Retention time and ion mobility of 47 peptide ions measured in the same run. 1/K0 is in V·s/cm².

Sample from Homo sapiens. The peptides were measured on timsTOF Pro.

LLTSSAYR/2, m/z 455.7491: 28.6 min, 1/K0 0.802
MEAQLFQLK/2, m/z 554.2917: 59.4 min, 1/K0 0.877
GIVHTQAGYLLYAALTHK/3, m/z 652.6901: 67.1 min, 1/K0 0.947
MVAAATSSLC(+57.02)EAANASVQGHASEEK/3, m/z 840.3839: 47.2 min, 1/K0 1.026
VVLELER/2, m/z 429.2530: 42.7 min, 1/K0 0.801
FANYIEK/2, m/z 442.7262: 32.7 min, 1/K0 0.818
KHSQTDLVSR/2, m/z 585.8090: 3.9 min, 1/K0 0.924
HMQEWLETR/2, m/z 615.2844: 36.2 min, 1/K0 0.925
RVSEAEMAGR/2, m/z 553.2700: 14.6 min, 1/K0 0.862
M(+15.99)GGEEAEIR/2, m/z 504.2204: 18.1 min, 1/K0 0.834
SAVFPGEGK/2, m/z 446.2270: 28.5 min, 1/K0 0.775
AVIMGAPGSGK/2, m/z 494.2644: 30.3 min, 1/K0 0.825
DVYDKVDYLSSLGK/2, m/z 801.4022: 62.5 min, 1/K0 1.038
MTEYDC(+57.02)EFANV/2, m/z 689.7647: 62.3 min, 1/K0 0.986
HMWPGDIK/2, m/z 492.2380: 35.5 min, 1/K0 0.860
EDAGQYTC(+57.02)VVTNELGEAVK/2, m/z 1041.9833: 70.1 min, 1/K0 1.186
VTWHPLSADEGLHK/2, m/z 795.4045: 40.2 min, 1/K0 1.055
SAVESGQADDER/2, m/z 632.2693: 14.2 min, 1/K0 0.901
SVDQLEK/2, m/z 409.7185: 20.7 min, 1/K0 0.768
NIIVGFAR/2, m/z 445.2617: 50.3 min, 1/K0 0.817
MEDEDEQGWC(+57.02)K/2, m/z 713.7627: 31.0 min, 1/K0 0.960
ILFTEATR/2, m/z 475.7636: 42.2 min, 1/K0 0.842
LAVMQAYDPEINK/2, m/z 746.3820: 56.2 min, 1/K0 1.017
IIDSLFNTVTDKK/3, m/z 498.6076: 57.6 min, 1/K0 0.828
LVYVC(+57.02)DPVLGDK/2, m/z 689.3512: 61.4 min, 1/K0 0.980
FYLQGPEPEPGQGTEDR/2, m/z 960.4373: 51.1 min, 1/K0 1.103
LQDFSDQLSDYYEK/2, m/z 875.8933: 62.7 min, 1/K0 1.112
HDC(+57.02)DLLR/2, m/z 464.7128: 21.5 min, 1/K0 0.825
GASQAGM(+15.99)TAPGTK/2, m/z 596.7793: 8.3 min, 1/K0 0.859
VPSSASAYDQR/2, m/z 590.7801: 23.3 min, 1/K0 0.897
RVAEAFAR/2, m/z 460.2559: 17.2 min, 1/K0 0.832
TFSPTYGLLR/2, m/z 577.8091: 59.5 min, 1/K0 0.897
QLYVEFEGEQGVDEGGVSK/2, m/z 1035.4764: 59.7 min, 1/K0 1.195
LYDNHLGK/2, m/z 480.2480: 19.3 min, 1/K0 0.845
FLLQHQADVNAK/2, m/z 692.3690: 34.8 min, 1/K0 1.010
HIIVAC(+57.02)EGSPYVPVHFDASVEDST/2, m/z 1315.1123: 70.7 min, 1/K0 1.344
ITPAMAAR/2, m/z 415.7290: 24.5 min, 1/K0 0.782
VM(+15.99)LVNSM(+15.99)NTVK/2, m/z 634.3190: 31.0 min, 1/K0 0.939
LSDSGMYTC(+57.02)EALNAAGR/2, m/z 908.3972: 51.7 min, 1/K0 1.100
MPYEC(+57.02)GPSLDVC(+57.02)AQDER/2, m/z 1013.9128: 53.8 min, 1/K0 1.144
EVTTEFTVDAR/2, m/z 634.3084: 44.8 min, 1/K0 0.919
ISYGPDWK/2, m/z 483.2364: 41.6 min, 1/K0 0.812
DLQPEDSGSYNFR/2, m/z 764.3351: 46.8 min, 1/K0 1.001
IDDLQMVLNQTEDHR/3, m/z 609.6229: 61.3 min, 1/K0 0.873
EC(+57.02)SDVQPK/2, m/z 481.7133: 3.2 min, 1/K0 0.830
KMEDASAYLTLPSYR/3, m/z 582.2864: 60.8 min, 1/K0 0.829
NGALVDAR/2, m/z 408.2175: 25.1 min, 1/K0 0.772